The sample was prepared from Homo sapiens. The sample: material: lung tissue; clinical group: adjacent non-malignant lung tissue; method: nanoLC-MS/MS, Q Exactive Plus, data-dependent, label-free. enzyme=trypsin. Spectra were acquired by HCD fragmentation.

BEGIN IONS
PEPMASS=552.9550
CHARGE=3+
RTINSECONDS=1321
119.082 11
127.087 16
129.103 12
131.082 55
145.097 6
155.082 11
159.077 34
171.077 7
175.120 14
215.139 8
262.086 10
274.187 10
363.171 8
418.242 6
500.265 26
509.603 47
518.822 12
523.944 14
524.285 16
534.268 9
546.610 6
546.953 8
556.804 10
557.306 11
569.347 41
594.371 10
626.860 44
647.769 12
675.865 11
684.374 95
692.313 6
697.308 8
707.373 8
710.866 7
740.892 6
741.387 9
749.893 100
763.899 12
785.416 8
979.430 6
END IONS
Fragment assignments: y13++ (749.893), y12++ (684.374), a2 (131.082), y11++ (626.860), y10++ (569.347), b2 (159.077), y13+++ (500.265), y14+++ (523.944), y1 (175.120), y9++ (518.822), y12-NH3++ (675.865), y5 (594.371), y13-NH3++ (741.387), y14++ (785.416), prec-H2O+++ (546.953), y13-H2O++ (740.892)
Leading candidate: SAMDDTGTKRPPKPR, very high, 99%
Modifications: none | Elemental formula: C68H117N23O23S | Mass error: +1.1 ppm | Neutral mass: 1655.843 Da